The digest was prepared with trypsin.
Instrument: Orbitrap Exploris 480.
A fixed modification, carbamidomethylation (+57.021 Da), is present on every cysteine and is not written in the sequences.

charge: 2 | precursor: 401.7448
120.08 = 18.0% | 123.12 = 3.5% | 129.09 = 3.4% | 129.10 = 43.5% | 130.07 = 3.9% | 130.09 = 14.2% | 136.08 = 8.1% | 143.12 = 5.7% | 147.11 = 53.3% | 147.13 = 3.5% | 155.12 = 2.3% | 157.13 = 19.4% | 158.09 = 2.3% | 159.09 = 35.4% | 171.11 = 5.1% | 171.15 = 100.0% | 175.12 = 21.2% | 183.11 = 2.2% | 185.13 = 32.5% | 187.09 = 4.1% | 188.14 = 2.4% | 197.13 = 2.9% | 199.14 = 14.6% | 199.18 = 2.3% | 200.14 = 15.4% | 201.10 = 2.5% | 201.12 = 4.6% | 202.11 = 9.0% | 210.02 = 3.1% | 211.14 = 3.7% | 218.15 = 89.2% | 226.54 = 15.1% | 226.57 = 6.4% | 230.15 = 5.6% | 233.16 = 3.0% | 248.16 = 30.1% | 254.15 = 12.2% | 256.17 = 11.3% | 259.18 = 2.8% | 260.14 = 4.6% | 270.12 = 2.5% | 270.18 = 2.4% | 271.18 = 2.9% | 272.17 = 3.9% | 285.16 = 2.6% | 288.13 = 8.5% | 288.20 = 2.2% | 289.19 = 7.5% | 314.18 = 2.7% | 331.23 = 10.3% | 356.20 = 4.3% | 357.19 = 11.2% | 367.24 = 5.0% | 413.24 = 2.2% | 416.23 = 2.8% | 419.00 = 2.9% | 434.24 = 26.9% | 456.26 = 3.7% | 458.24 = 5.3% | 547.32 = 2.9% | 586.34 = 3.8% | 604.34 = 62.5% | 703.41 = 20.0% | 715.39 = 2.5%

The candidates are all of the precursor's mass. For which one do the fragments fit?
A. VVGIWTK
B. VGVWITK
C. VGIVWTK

A
Matched fragment ions of the b and y series: 8 for A, 5 for B and 5 for C.

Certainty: confident, 99%
Assignments: 129.10 y1-H2O, 130.09 y1-NH3, 143.12 internal-GI-CO, 147.11 y1, 159.09 Imm-W, 171.11 internal-GI, 171.15 a2, 199.14 b2, 230.15 y2-H2O, 248.16 y2, 256.17 b3, 260.14 internal-WT-CO, 270.12 internal-WT-H2O, 270.18 internal-VGI, 288.13 internal-WT, 357.19 internal-GIW, 416.23 y3-H2O, 434.24 y3, 458.24 internal-GIWT, 547.32 y4, 586.34 y5-H2O, 604.34 y5, 703.41 y6